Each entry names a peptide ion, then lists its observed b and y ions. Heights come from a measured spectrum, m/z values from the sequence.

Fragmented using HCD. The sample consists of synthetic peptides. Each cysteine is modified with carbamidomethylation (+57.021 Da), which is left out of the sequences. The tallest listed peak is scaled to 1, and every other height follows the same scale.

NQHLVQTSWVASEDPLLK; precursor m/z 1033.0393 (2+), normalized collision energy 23
911.989 (1.000) (y16^2)
470.334 (0.818) (y4)
592.320 (0.515) (b5)
493.252 (0.485) (b4)
872.472 (0.364) (y8)
959.987 (0.303) (b17^2)
720.379 (0.273) (b6)
1193.606 (0.242) (b10)
1473.758 (0.242) (y13)
1572.827 (0.242) (y14)
380.168 (0.212) (b3)
821.426 (0.212) (b7)
1345.700 (0.212) (y12)
1595.745 (0.212) (b14)
801.435 (0.182) (y7)
971.541 (0.182) (y9)
1244.652 (0.182) (y11)
1157.620 (0.151) (y10)
1264.643 (0.151) (b11)
585.361 (0.121) (y5)
903.444 (0.121) (b16^2)
908.458 (0.121) (b8)
260.197 (0.061) (y2)
976.018 (0.061) (y17^2)
1480.718 (0.061) (b13)

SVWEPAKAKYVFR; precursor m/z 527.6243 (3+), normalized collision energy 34
540.322 (1.000) (y9^2)
697.883 (0.200) (y11^2)
187.108 (0.130) (b2)
1079.636 (0.130) (y9)
783.451 (0.120) (y6)
584.319 (0.100) (y4)
456.277 (0.080) (y7^2)
604.843 (0.080) (y10^2)
491.795 (0.070) (y8^2)
712.414 (0.070) (y5)
175.119 (0.060) (y1)
421.256 (0.040) (y3)
911.546 (0.040) (y7)
322.187 (0.030) (y2)
982.583 (0.030) (y8)
373.187 (0.020) (b3)

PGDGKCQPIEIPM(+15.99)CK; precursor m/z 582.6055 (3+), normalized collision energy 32
551.232 (1.000) (y4)
793.358 (0.330) (y6)
743.314 (0.210) (b7)
420.687 (0.190) (b8^2)
664.316 (0.190) (y5)
1003.495 (0.190) (y8)
307.143 (0.170) (y2)
455.225 (0.120) (b5)
541.750 (0.120) (b10^2)
824.878 (0.120) (y14^2)
502.251 (0.100) (y8^2)
372.161 (0.090) (b7^2)
477.229 (0.090) (b9^2)
155.081 (0.080) (b2)
270.108 (0.080) (b3)
147.113 (0.070) (y1)
906.442 (0.060) (y7)
327.130 (0.050) (b4)
598.292 (0.050) (b11^2)
1082.494 (0.050) (b10)
276.119 (0.040) (y4^2)
454.179 (0.040) (y3)
738.854 (0.040) (y12^2)
796.367 (0.030) (y13^2)
308.131 (0.020) (b6^2)
615.255 (0.020) (b6)
953.451 (0.020) (b9)
1195.578 (0.020) (b11)
1291.584 (0.020) (y10)
332.661 (0.010) (y5^2)
710.343 (0.010) (y11^2)

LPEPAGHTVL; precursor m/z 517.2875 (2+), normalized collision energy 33
694.388 (1.000) (y7)
211.144 (0.340) (b2)
460.745 (0.330) (y9^2)
402.206 (0.270) (b8^2)
340.187 (0.230) (b3)
347.698 (0.160) (y7^2)
351.682 (0.160) (b7^2)
451.740 (0.140) (b9^2)
920.484 (0.140) (y9)
823.431 (0.120) (y8)
132.102 (0.110) (y1)
231.170 (0.080) (y2)
508.277 (0.080) (b5)
702.357 (0.080) (b7)
526.298 (0.070) (y5)
902.473 (0.060) (b9)
469.277 (0.050) (y4)
597.336 (0.050) (y6)
803.405 (0.050) (b8)
565.298 (0.030) (b6)
332.218 (0.010) (y3)

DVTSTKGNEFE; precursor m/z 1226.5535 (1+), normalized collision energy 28
723.331 (1.000) (y6)
932.432 (0.840) (b9)
803.389 (0.540) (b8)
689.346 (0.490) (b7)
824.378 (0.480) (y7)
911.411 (0.430) (y8)
1012.458 (0.410) (y9)
316.150 (0.380) (b3)
1079.500 (0.380) (b10)
1111.527 (0.200) (y10)
504.230 (0.190) (b5)
215.103 (0.180) (b2)
632.325 (0.180) (b6)
403.182 (0.080) (b4)
295.129 (0.030) (y2)
595.236 (0.030) (y5)
538.214 (0.010) (y4)

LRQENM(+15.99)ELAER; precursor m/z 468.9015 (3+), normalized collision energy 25
375.199 (1.000) (y3)
488.283 (0.640) (y4)
394.690 (0.330) (b6^2)
617.325 (0.320) (y5)
641.337 (0.200) (b5)
459.211 (0.190) (b7^2)
321.172 (0.150) (b5^2)
304.162 (0.130) (y2)
175.119 (0.110) (y1)
527.294 (0.110) (b4)
382.684 (0.100) (y6^2)
917.415 (0.090) (b7)
244.645 (0.060) (y4^2)
270.192 (0.060) (b2)
788.372 (0.050) (b6)
398.251 (0.040) (b3)
646.307 (0.040) (y10^2)
439.705 (0.030) (y7^2)
764.361 (0.030) (y6)
515.753 (0.020) (b8^2)
264.150 (0.010) (b4^2)

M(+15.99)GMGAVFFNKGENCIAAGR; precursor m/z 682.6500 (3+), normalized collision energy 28
742.359 (1.000) (y13^2)
791.893 (0.863) (y14^2)
855.923 (0.767) (y16^2)
947.436 (0.479) (y9)
668.825 (0.425) (y12^2)
761.372 (0.315) (y7)
374.215 (0.233) (y4)
827.412 (0.233) (y15^2)
595.291 (0.219) (y11^2)
336.105 (0.192) (b3)
538.269 (0.164) (y10^2)
464.163 (0.151) (b5)
647.329 (0.137) (y6)
175.119 (0.123) (y1)
563.232 (0.110) (b6)
890.415 (0.110) (y8)
205.064 (0.096) (b2)
303.178 (0.096) (y3)
232.140 (0.055) (y2)
487.299 (0.055) (y5)
1189.574 (0.041) (y11)

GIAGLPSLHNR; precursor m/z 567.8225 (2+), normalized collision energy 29
723.390 (1.000) (y6)
299.171 (0.250) (b4)
362.198 (0.250) (y6^2)
482.770 (0.140) (y9^2)
964.532 (0.120) (y9)
171.113 (0.110) (b2)
893.495 (0.100) (y8)
412.255 (0.080) (b5)
242.150 (0.050) (b3)
426.221 (0.040) (y3)
447.251 (0.040) (y8^2)
626.337 (0.040) (y5)
175.119 (0.030) (y1)
418.741 (0.030) (y7^2)
539.305 (0.030) (y4)
836.474 (0.030) (y7)
289.162 (0.020) (y2)

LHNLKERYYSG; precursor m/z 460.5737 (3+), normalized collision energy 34
251.150 (1.000) (b2)
633.815 (0.560) (y10^2)
163.071 (0.500) (y2)
365.193 (0.490) (b3)
774.342 (0.460) (y6)
902.437 (0.310) (y7)
565.285 (0.220) (y9^2)
1015.521 (0.190) (y8)
1129.564 (0.170) (y9)
645.299 (0.160) (y5)
446.262 (0.130) (b7^2)
451.722 (0.110) (y7^2)
527.793 (0.100) (b8^2)
478.277 (0.080) (b4)
609.325 (0.070) (b9^2)
326.135 (0.030) (y3)
508.264 (0.030) (y8^2)
652.841 (0.020) (b10^2)

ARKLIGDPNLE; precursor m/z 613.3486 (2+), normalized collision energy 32
754.457 (1.000) (b7)
483.280 (0.520) (b9^2)
965.553 (0.370) (b9)
472.240 (0.260) (y4)
539.822 (0.220) (b10^2)
261.145 (0.190) (y2)
582.409 (0.160) (b5)
377.732 (0.110) (b7^2)
148.060 (0.090) (y1)
639.430 (0.080) (b6)
469.325 (0.050) (b4)
426.259 (0.040) (b8^2)
228.146 (0.030) (b2)
356.240 (0.020) (b3)
375.187 (0.020) (y3)
1078.637 (0.020) (b10)

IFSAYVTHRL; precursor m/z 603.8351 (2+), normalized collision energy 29
946.510 (1.000) (y8)
261.160 (0.410) (b2)
547.293 (0.410) (y9^2)
788.441 (0.410) (y6)
526.310 (0.370) (y4)
473.759 (0.340) (y8^2)
625.378 (0.340) (y5)
859.478 (0.330) (y7)
132.102 (0.150) (y1)
1093.579 (0.150) (y9)
348.192 (0.120) (b3)
425.262 (0.110) (y3)
430.243 (0.080) (y7^2)